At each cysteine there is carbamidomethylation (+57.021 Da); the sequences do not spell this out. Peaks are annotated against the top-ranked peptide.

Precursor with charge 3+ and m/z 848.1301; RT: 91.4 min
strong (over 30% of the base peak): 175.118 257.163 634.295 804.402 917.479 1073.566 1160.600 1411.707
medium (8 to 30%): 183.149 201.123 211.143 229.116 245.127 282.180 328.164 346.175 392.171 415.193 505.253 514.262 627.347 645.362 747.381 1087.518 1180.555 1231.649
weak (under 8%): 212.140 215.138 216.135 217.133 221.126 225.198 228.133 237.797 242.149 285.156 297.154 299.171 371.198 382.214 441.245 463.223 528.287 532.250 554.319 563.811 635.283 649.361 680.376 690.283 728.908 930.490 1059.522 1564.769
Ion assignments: {"y1 +R": 175.12, "y3 +GC": 392.17, "y4 +I": 505.25, "y5 +E": 634.30, "y6 +I": 747.38, "y7 +G": 804.40, "y8 +I": 917.48, "y10 +GV": 1073.57, "y11 +S": 1160.60, "y12 +A": 1231.65, "b6": 645.36, "y10-H2O++": 528.29, "b5-H2O": 514.26, "b6-H2O": 627.35, "IP-CO internal": 183.15, "IP internal": 211.14, "TI internal": 215.14, "PF-CO internal": 217.13, "PF internal": 245.13, "IPA internal": 282.18, "LGN internal": 285.16, "PFT-H2O internal": 328.16, "PFT internal": 346.18}
First choice: VSPFTIPALLGNTASGVIGIEIGCR [0.90]
Modifications: only the fixed ones
Elemental formula: C113H188N30O34S
Mass error: +2.3 ppm
Matched intensity: 64%
Cleavages seen: 11 of 24
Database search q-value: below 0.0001
From protein: Nodulation protein E (KASII, A0A1P8BJW1)
Position in protein: 199-223
Taxon: Phaeodactylum tricornutum
Precursor neutral mass: 2541.368 Da
Order not shown by the fragments: V1-I6, P7-T13, G16-V17, G23-C24

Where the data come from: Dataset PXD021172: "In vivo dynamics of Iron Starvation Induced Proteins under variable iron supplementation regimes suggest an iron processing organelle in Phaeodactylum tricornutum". The biological material was derived from Phaeodactylum tricornutum. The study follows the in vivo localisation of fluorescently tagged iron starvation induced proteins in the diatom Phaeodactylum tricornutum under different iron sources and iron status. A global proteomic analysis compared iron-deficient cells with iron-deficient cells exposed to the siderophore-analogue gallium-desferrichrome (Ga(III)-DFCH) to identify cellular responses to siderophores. Sample details: material: cells. Proteins were digested with trypsin. Mass spectrometer: Q Exactive Plus.